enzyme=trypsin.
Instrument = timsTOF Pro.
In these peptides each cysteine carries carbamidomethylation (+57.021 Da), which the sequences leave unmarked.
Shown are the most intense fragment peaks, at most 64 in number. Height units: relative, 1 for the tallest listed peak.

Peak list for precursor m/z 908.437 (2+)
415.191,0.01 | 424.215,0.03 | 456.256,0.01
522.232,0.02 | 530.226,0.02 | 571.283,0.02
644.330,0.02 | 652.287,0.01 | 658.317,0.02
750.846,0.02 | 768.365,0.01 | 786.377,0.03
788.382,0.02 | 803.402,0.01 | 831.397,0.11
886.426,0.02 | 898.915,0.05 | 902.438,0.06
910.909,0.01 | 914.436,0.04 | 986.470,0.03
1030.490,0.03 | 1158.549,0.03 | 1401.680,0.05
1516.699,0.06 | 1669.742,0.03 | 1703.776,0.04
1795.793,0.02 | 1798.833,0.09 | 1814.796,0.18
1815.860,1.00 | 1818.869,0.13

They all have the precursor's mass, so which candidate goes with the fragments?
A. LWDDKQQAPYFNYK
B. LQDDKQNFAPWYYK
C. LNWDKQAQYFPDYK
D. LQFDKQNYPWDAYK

LWDDKQQAPYFNYK (A).

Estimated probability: 99%
Ions assigned: {"b3": 415.191, "y3": 424.215, "int. KQQA": 456.256, "int. PYFN": 522.232, "b4": 530.226, "y4": 571.283, "b5": 658.317, "b6-H2O": 768.365, "b6": 786.377, "y6": 831.397, "y7": 902.438, "b7": 914.436, "y8": 1030.490, "y9": 1158.549, "y11": 1401.680, "y12": 1516.699, "b13": 1669.742, "p": 1815.860}